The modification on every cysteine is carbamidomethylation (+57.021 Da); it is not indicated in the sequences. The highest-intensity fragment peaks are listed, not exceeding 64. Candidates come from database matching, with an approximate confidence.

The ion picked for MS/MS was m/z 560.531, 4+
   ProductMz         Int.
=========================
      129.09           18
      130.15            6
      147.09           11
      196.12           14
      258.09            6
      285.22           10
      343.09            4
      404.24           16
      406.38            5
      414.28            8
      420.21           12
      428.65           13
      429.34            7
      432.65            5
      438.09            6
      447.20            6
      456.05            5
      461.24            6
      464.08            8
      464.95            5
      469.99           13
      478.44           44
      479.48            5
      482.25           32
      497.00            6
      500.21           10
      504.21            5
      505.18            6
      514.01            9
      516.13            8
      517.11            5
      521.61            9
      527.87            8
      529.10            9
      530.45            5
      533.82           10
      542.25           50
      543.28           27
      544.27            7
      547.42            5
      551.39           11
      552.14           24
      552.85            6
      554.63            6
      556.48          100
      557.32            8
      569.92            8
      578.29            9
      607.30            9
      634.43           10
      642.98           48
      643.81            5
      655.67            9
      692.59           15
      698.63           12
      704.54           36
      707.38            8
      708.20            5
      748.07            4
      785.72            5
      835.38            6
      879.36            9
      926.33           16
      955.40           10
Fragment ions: y1 at 147.09, y3 at 404.24, y10^2+ at 607.30, y12^2+ at 692.59, y18^3+ at 704.54, b7^2+ at 428.65, b9^2+ at 514.01, b10^2+ at 578.29, y2-H2O at 258.09, y9-H2O^2+ at 533.82, y1-H2O or b2^2+ at 129.09, b8^2+ or y8^2+ at 478.44, y11^2+ or b11^2+ at 642.98, b17^3+ or y17-H2O^3+ at 655.67, y8 or b8 at 955.40
Suggested sequence: KQRQEGEVAEEPNSRPQEK
How sure: secure, 99%
Modified residues: none | Chemical formula: C91H151N31O35 | Cleavages seen: 6 of 18 | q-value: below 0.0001 | Protein match: Nanos homolog 2 (Nanos2, P60322) | Position in protein: 27-45 | Species: Mus musculus | Neutral mass: 2238.095 Da | Residues the ladder does not order: Q2-E7, V8-A9, E11-P16, Q17-E18

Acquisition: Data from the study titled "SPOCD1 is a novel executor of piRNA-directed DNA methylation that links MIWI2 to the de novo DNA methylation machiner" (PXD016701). Sample species: Mus musculus. Protease used: trypsin. Spectra from Orbitrap Fusion Lumos, fragmentation method HCD. The fragment scans are low resolution (about ±0.5 m/z).